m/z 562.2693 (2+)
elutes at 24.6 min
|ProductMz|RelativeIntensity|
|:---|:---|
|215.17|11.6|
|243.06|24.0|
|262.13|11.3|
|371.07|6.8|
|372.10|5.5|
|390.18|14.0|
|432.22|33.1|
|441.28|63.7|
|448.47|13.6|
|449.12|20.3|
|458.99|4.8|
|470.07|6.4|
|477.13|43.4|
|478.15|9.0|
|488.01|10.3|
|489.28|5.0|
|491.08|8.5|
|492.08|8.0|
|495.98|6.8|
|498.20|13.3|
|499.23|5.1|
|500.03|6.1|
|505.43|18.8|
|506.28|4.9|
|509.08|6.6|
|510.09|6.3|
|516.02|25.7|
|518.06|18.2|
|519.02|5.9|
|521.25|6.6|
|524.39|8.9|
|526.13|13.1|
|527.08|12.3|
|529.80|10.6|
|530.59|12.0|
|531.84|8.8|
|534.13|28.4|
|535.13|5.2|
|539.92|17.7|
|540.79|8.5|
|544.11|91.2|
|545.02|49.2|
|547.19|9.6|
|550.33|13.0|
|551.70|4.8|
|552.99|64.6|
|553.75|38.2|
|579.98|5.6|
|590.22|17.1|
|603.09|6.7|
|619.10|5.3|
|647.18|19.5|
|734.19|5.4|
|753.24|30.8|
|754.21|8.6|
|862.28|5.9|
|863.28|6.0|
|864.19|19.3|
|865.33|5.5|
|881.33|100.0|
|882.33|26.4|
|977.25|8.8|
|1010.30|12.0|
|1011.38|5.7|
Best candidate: IEQM(diox)LSQDK
Assignment confidence: 0.90
Runners-up: none
Mods: dioxidation on M4
Elemental formula: C45H78N12O19S
Theoretical neutral mass: 1122.5227 Da
Precursor mass error: +1.2 ppm
Explained intensity: 51%
Backbone bonds with an ion: 8 of 8
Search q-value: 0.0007
Taxon: Escherichia coli
Measured neutral mass: 1122.524 Da
Residues whose order the peaks leave open: none
Fragment ions: 262.13 y2, 390.18 y3, 477.13 y4, 590.22 y5, 753.24 y6, 881.33 y7, 441.28 y7^2+, 1010.30 y8, 243.06 b2, 371.07 b3, 534.13 b4, 647.18 b5, 734.19 b6, 862.28 b7, 977.25 b8, 863.28 y7-18, 432.22 y7-18^2+, 215.17 a2, 552.99 parent-18^2+, 478.15 y4 M+1, 535.13 b4 M+1, 754.21 y6 M+1, 882.33 y7 M+1, 1011.38 y8 M+1

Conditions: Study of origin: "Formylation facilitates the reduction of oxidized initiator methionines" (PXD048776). Material from Escherichia coli was analysed. The sample: method: C18 nanoLC, Orbitrap Fusion Lumos, positive mode, DDA CID. Proteolytic enzyme: trypsin. Fragmentation type: CID. Fragment tolerance: 0.5 m/z.